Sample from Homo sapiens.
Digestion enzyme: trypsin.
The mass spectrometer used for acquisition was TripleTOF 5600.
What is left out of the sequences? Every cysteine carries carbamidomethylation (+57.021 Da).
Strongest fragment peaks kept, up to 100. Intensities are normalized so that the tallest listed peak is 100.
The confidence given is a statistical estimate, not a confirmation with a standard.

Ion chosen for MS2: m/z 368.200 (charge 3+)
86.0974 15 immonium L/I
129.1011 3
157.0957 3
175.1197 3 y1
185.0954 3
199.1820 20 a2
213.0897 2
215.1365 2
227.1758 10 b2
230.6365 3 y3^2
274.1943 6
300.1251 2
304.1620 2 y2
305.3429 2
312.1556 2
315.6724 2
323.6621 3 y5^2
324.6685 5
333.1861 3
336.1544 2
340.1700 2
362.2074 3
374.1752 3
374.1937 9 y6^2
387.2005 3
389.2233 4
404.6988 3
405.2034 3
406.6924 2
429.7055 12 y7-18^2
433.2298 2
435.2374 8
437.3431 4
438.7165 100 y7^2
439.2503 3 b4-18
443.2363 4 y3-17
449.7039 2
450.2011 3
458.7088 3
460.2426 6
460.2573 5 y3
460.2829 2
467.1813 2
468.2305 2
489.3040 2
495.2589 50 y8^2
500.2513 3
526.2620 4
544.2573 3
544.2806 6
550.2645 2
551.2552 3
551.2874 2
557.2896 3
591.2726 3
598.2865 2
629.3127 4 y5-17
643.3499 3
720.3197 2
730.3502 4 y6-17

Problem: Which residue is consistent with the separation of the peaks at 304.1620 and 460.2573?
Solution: The separation is 156.0953, consistent with arginine (R) at residue mass 156.1011.

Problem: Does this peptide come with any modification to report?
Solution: No modification to report.

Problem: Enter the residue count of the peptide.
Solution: 9 residues in total.

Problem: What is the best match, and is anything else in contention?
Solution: {"LIETGERER": "99%"}

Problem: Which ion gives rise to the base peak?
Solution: Peak at m/z 438.7165, assigned y7^2: the last 7 residues (ETGERER), charge 2+.

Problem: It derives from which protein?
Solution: Transcription and mRNA export factor ENY2 (ENY2, Q9NPA8), residues 20 to 28.

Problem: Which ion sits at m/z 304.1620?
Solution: At m/z 304.1620: y2, corresponding to the last 2 residues (ER), charge 1+.

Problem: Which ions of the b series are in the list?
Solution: b2.